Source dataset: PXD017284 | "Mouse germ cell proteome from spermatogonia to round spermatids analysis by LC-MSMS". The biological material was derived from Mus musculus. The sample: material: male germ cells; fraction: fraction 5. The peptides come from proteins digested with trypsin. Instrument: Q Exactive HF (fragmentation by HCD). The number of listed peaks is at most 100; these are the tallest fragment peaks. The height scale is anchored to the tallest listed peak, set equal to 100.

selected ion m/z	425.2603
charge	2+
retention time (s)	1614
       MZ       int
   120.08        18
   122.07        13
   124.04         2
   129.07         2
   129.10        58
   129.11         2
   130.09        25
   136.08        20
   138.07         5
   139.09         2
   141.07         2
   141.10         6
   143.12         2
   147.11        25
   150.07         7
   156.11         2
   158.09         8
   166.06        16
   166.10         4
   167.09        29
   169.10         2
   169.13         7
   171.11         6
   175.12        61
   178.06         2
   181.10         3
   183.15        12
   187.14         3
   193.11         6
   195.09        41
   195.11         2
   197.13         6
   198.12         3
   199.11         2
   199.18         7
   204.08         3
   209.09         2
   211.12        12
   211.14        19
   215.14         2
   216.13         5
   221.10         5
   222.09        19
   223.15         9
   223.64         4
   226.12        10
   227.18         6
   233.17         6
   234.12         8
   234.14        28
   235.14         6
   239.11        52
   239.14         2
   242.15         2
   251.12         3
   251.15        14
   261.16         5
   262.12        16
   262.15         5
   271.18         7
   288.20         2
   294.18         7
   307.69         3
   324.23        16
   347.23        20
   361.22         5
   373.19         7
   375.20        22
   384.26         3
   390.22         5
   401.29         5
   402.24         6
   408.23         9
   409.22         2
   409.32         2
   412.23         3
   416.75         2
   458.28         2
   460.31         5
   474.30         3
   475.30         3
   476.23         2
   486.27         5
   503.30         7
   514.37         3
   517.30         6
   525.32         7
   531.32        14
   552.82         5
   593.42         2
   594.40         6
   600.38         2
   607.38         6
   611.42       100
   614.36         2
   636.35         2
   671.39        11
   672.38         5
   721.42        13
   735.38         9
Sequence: KNFILSK 99%
Formula: C40H68N10O10 | Monoisotopic mass: 848.5120 Da | Bond coverage: 6 of 6 | Protein match: E3 ubiquitin-protein ligase RNF114 (Rnf114, Q9ET26) | Protein positions: 97-103 | Species: Mus musculus | Measured neutral mass: 848.506 Da | Order taken from the database: none
Fragment matches: 147.11 is y1; 234.14 is y2; 347.23 is y3; 460.31 is y4; 607.38 is y5; 721.42 is y6; 361.22 is y6²⁺; 503.30 is b4; 129.10 is y1-H2O; 130.09 is y1-NH3; 216.13 is y2-H2O; 226.12 is b2-NH3; 373.19 is b3-NH3; 486.27 is b4-NH3; 416.75 is precursor-NH3²⁺; 120.08 is F immonium